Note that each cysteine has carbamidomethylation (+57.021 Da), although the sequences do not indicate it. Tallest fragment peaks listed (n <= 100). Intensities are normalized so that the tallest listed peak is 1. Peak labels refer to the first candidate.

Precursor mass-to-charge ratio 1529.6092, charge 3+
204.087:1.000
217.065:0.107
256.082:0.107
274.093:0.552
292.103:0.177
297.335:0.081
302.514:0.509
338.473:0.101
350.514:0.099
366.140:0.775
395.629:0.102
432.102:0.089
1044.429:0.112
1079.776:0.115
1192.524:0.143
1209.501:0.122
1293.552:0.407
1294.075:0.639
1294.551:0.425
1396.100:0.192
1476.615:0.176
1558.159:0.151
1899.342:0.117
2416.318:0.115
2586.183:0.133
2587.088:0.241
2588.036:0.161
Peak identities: no assignments
Proposed sequence: no peptide assigned
Measured neutral mass: 4585.806 Da

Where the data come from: Sample origin: Homo sapiens. Sample details: method: label-free LC-MS/MS, Q Exactive HF-X. Proteolysis: trypsin. MS2 fragmentation method: HCD.